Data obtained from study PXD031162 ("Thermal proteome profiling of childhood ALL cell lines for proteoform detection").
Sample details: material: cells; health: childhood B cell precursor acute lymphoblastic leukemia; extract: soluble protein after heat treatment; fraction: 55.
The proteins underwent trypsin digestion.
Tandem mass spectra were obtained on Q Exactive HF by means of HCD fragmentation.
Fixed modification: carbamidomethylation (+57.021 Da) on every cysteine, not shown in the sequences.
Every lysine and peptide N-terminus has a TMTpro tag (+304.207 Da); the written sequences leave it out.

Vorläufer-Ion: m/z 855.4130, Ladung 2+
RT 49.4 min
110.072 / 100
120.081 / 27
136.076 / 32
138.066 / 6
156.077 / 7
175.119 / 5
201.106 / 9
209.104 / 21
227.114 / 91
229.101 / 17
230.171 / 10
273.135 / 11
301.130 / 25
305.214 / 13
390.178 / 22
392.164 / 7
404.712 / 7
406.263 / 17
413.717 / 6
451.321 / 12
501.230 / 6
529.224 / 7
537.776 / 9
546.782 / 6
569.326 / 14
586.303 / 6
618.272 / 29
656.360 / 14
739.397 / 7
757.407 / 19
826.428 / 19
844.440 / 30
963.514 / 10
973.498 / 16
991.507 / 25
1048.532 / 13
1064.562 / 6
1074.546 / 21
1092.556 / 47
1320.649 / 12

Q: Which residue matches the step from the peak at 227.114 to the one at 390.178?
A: Between the peaks lies a gap of 163.064, matching tyrosine (Y), for which the residue mass is 163.063.

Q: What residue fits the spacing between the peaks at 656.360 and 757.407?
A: Delta = 101.047; match: threonine (T) (residue mass 101.048).

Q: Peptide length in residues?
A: 12 amino acid residues.

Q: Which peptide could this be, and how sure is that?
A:
1. TYSTSFTPMYHA [0.99]

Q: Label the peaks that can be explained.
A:
mz,ion
110.072,imm. H
120.081,imm. F
136.076,imm. Y
201.106,internal PM-CO
209.104,y2-H2O
227.114,y2
229.101,internal PM
273.135,internal YH-CO
301.130,internal YH
305.214,intact tag
390.178,y3
392.164,internal PMY
406.263,b1
529.224,internal PMYH
569.326,b2
618.272,y5
656.360,b3
739.397,b4-H2O
757.407,b4
826.428,b5-H2O
844.440,b5
963.514,a6
973.498,b6-H2O
991.507,b6
1064.562,a7
1074.546,b7-H2O
1092.556,b7
1320.649,b9

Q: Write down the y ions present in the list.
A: y2, y3 and y5.

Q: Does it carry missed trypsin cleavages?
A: Count: 0.

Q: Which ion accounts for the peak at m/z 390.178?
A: mz=390.178; ion=y3; description=the last 3 residues (YHA), charge 1+

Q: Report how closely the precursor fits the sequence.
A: By calculation the m/z is 855.4119, which means an error of +1.3 ppm.